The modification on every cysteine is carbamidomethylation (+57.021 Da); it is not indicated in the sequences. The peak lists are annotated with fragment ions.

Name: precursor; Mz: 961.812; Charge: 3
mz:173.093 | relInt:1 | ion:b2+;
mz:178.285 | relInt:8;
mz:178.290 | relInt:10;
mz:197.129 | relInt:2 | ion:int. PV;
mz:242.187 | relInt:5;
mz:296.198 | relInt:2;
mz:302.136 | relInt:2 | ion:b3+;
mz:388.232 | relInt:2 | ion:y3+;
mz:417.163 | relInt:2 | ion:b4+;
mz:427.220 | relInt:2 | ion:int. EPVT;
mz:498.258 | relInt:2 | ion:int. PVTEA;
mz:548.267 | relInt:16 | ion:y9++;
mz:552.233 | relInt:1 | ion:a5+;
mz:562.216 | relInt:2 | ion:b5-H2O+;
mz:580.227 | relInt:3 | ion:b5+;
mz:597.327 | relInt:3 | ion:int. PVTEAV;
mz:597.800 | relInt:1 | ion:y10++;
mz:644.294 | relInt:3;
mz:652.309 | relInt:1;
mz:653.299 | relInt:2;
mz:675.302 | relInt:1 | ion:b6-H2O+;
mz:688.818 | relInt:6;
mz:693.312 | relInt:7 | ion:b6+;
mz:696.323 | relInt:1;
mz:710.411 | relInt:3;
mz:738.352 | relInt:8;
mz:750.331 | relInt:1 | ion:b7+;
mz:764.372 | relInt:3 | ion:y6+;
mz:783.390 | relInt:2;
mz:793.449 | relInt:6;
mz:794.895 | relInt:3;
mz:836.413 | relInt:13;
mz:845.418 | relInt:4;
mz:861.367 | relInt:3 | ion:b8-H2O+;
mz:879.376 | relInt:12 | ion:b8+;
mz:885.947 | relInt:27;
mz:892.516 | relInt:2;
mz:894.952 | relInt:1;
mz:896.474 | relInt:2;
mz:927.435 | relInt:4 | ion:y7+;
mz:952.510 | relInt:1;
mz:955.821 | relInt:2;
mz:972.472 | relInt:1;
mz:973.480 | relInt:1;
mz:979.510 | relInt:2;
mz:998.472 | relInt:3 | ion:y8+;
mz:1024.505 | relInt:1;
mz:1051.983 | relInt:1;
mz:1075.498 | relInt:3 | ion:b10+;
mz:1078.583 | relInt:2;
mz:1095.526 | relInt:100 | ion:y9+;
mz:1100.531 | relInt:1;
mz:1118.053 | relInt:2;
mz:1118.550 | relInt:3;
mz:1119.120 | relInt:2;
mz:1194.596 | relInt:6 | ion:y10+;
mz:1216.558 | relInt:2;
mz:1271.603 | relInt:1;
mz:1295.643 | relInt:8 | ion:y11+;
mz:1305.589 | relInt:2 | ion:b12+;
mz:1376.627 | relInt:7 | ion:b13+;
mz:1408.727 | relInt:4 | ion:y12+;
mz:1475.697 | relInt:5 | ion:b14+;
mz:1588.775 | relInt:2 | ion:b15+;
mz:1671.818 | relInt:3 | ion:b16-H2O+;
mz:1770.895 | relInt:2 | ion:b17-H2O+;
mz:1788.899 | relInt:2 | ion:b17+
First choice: TAEDYLGEPVTEAVITVPAYFNDAQR(me) 60%; alternatively TAEDYLGEPVTEAVITVPAYFND(me)AQR 25%
Too few site-determining ions to place the modification firmly.
Organism: Escherichia coli
Precursor neutral mass: 2882.414 Da

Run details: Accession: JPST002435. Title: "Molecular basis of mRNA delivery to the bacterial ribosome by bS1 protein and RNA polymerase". This sample is of Escherichia coli origin. Digestion protease: trypsin. Instrument: Orbitrap Fusion Lumos (fragmentation by HCD).